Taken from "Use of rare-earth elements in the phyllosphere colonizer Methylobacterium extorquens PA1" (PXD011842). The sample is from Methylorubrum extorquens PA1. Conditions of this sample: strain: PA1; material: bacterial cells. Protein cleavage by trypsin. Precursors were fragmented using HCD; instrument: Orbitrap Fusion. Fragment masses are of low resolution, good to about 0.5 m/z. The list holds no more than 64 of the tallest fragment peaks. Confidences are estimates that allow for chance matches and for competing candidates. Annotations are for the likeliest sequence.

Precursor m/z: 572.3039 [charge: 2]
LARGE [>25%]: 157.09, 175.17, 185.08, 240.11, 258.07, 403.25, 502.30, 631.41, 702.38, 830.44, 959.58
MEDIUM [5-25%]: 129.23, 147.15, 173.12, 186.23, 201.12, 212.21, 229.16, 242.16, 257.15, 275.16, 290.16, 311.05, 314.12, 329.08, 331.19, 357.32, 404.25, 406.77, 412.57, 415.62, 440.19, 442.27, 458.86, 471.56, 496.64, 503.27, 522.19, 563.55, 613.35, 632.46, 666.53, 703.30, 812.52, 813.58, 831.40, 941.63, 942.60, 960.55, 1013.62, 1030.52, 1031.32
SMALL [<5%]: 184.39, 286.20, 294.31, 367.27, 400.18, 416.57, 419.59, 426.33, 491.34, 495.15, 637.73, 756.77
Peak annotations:
y1 175.17
y2 290.16
y3 403.25
y4 502.30
y5 631.41
y6 702.38
y7 830.44
y8 959.58
y9 1030.52
b2 185.08
b3 314.12
b4 442.27
y5-H2O 613.35
y7-H2O 812.52
y7-H2O(2+) 406.77
a2 157.09
a3 286.20
y3 iso1 404.25
y4 iso1 503.27
y5 iso1 632.46
y6 iso1 703.30
y7 iso1 831.40
y8 iso1 960.55
y9 iso1 1031.32
Best hit: LAEQAEVLDR (0.99)
Formula: C48H82N14O18
Monoisotopic mass: 1142.5932 Da
Precursor error: +0.1 ppm
Matched intensity: 68%
Cleavages seen: 9 of 9
Measured neutral mass: 1142.593 Da